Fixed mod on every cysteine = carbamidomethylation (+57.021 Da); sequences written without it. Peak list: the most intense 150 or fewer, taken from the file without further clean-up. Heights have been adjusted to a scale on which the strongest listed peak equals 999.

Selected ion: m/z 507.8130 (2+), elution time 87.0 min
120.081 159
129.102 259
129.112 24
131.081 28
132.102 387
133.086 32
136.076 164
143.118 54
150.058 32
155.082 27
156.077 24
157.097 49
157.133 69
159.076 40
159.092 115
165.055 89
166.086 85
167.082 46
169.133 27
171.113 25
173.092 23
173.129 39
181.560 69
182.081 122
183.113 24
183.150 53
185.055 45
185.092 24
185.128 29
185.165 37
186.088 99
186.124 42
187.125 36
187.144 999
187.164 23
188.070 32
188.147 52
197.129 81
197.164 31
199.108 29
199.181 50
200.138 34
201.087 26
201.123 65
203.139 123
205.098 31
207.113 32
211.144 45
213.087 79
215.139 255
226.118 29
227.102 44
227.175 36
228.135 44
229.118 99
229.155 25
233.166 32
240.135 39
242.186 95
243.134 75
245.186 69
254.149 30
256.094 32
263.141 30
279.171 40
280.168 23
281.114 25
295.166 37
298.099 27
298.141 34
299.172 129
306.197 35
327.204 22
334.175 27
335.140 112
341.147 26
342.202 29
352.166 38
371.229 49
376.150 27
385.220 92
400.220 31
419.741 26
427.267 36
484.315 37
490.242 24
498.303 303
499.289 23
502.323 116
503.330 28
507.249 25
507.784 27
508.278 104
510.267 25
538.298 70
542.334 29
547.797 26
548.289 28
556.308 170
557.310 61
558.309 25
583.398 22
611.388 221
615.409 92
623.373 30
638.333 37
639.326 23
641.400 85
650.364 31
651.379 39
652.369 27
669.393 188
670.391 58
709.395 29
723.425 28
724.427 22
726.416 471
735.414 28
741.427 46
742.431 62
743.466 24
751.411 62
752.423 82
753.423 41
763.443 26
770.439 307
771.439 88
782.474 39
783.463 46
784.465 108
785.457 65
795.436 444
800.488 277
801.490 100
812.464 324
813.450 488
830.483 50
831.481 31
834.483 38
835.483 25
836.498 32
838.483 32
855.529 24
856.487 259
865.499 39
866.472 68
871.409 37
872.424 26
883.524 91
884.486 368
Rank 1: TLGQLKELL (probable) / TIQGLKELL (unlikely)
Different peptides fit this precursor.
Elemental formula: C46H83N11O14
Calculated monoisotopic mass: 1013.6121 Da
Protein's organism: Homo sapiens
Fragment annotation under the best match: a2 = 187.144, y1 = 132.102, b7 = 770.439, y7 = 800.488, b2 = 215.139, internal LGQ = 299.172, y4 = 502.323, y7 13C = 801.490, y5 = 615.409, b8 = 883.524, b7 13C = 771.439, b6 = 641.400, b7-H2O = 752.423, b2-H2O = 197.129, y2 = 245.186, a2 13C = 188.147, internal LKE = 371.229, y7-NH3 = 783.463, b7-H2O 13C = 753.423, y7-H2O = 782.474, y4-H2O = 484.315, y2-H2O = 227.175, internal GQLK = 427.267, b4 = 400.220, b3-H2O = 254.149, y4 13C = 503.330, y6 = 743.466, a8 = 855.529, internal QLKE = 499.289

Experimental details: The analysed material came from Homo sapiens. Digestion: chymotrypsin. Spectra from Orbitrap Eclipse, fragmentation method HCD.